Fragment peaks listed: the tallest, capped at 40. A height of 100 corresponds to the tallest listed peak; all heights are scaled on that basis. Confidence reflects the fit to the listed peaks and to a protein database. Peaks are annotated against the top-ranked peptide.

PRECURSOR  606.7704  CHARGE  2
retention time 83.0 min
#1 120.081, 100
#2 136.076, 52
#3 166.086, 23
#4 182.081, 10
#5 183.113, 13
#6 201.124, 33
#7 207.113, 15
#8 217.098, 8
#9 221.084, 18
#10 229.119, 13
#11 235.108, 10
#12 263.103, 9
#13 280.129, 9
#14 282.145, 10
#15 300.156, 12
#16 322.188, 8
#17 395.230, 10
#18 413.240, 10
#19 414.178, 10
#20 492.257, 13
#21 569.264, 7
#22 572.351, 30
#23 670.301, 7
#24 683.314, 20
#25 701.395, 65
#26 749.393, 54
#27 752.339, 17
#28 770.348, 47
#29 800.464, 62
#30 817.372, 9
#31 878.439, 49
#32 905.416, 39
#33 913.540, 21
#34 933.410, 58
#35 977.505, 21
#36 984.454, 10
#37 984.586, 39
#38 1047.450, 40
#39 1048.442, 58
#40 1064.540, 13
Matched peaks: [(166.086, "y1 +F"), (280.129, "y2 +N"), (683.314, "b5"), (770.348, "b6 +S"), (933.410, "b7 +Y"), (1047.450, "b8 +N"), (263.103, "y2-NH3"), (752.339, "b6-H2O"), (905.416, "a7"), (120.081, "Imm-F"), (136.076, "Imm-Y")]
Interpretation: YRDTFSYNF, high
Formula: C57H73N13O17 | Error: +1.2 ppm | Matched intensity: 39% | Observed mass: 1211.526 Da | Residues whose order the peaks leave open: Y1-F5
Another precursor seems to contribute: FSVEGQLEFR [z=2] - b2 235.108, y2 322.188, y6 749.393, y7 878.439, y8 977.505, y9 1064.540

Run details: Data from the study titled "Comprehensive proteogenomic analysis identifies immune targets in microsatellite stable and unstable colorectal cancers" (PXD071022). This sample is of Homo sapiens origin. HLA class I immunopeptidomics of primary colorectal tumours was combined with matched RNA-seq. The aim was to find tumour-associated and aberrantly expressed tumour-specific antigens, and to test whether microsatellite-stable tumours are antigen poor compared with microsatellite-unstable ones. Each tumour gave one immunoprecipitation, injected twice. Sample conditions: material: primary tumor tissue (colon); clinical group: colorectal adenocarcinoma; extract: HLA class I peptides (W6/32 immunoprecipitation). The peptides were measured without protease digestion. Instrument of acquisition: Orbitrap Ascend.